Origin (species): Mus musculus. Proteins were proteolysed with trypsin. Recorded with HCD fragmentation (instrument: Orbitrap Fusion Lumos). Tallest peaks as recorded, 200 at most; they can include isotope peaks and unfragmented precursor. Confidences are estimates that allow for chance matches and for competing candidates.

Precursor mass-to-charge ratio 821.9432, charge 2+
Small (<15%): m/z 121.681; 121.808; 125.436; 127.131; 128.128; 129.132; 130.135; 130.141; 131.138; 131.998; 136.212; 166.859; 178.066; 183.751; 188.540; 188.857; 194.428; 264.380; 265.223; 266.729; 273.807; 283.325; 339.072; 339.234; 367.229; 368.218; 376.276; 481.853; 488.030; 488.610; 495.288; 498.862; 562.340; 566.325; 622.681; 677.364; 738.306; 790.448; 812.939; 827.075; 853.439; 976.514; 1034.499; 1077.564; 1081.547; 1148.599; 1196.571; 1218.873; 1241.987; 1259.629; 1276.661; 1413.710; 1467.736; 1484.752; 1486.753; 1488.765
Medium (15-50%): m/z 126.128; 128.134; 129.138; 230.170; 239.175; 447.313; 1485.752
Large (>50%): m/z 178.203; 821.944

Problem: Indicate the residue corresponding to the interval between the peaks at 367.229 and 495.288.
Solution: The gap comes to 128.059. The residue that fits is glutamine (Q), residue mass 128.059.

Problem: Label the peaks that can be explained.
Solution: 126.13: reporter, 127.13: reporter, 128.13: reporter, 128.13: reporter, 129.13: reporter, 129.14: reporter, 130.14: reporter, 130.14: reporter, 131.14: reporter, 230.17: intact tag, 339.23: a1, 367.23: b1, 376.28: y1, 447.31: y2, 495.29: b2, 562.34: y3, 566.33: b3, 677.36: y4, 790.45: y5, 812.94: precursor-18^2+, 821.94: precursor^2+, 853.44: b6, 976.51: y7, 1077.56: y8, 1081.55: b8, 1148.60: y9, 1196.57: b9, 1259.63: y10-17, 1276.66: y10

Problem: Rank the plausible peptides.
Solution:
* [+229.1629]-HQATGELDDAK[+229.1629] (secure, 99%)

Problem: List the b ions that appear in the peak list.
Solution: b1, b2, b3, b6, b8 and b9.

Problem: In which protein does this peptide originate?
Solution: von Willebrand factor A domain-containing protein 8 (Vwa8, Q8CC88), residues 1673 to 1683.

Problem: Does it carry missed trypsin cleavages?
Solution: None.

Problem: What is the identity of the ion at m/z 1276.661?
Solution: The peak at m/z 1276.661 is the ion y10, which here means the last 10 residues (QATGELDDAK), charge 1+.